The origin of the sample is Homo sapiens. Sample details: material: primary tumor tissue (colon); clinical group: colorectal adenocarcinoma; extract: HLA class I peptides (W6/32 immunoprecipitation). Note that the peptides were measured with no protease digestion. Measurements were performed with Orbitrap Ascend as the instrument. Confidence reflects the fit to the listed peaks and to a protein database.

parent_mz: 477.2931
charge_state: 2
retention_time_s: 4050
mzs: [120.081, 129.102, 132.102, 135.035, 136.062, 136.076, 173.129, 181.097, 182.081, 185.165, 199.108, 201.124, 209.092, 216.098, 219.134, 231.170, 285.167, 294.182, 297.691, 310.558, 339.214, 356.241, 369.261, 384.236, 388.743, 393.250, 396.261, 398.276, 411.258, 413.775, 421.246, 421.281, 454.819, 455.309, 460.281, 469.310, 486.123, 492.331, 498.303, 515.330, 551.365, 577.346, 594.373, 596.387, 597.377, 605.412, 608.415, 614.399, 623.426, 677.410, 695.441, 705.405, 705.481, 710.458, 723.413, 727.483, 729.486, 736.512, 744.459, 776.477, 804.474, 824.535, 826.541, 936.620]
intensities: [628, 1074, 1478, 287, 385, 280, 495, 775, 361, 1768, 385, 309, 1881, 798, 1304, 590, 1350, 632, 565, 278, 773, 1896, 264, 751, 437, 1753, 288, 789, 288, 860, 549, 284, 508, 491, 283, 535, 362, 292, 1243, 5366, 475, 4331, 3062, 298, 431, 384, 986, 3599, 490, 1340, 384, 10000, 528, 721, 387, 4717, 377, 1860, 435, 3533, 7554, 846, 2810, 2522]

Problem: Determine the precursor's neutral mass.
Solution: 952.572 Da. Working: subtract the proton mass 1.00728 from the m/z, then multiply by 2.

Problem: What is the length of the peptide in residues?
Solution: 8 amino acid residues.

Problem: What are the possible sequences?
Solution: EPLVRQVL - almost certain, 99%

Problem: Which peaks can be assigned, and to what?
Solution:
y1	132.102
a2	199.108
b2-18	209.092
y2	231.170
internal RQ	285.167
internal LVR	369.261
internal VRQ	384.236
b4-18	421.246
y4-17	498.303
y4	515.330
b5-18	577.346
internal PLVRQ	594.373
y5-17	597.377
y5	614.399
b6-18	705.405
y6-17	710.458
b6	723.413
y6	727.483
b7-18	804.474
y7	824.535

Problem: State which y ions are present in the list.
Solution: y1, y2, y4, y5, y6 and y7.